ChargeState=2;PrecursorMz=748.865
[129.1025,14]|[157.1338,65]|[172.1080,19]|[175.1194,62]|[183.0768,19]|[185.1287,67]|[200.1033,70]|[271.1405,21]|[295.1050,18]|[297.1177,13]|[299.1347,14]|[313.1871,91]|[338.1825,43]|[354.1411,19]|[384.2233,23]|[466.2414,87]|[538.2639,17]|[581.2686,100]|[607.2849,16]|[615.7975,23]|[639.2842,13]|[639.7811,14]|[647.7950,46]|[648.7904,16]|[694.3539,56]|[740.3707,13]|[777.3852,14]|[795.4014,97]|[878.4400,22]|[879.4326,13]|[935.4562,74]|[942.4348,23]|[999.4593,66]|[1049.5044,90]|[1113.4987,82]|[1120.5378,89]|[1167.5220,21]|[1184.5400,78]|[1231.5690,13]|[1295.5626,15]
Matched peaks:
- y1, 175.1194
- y2, 338.1825
- y3, 466.2414
- y4, 581.2686
- y5, 694.3539
- y6, 795.4014
- y7, 942.4348
- y8, 999.4593
- y9, 1113.4987
- y10, 1184.5400
- b2, 185.1287
- b3, 313.1871
- b4, 384.2233
- y6-H2O, 777.3852
- y7-CH4SO, 878.4400
- y8-CH4SO, 935.4562
- y9-CH4SO, 1049.5044
- y10-CH4SO, 1120.5378
- y10-NH3, 1167.5220
- y11-NH3, 1295.5626
- y11-H2O++, 647.7950
- b6-NH3, 538.2639
- a2, 157.1338
- AQ-CO internal, 172.1080
- AQ internal, 200.1033
- AQA internal, 271.1405
Peptide candidates:
#1 LAQANGM(ox)TLDQYR (prob. 0.99)
PTMs: oxidation on M7 | Formula: C62H101N19O22S | Monoisotopic mass: 1495.7089 Da | Measured neutral mass: 1495.715 Da | Residues whose order the peaks leave open: L1-A2

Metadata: Derived from Burkholderia sp. H5.7(2011). Sample conditions: strain: SRS-46; genome: SAMN08567954; material: cells; treatment: untreated (no uranium); dose: 0 µM uranium; time: 1 day; medium: 4 M medium with 0.04% yeast extract. Digestion was done with trypsin. The data come from Q Exactive.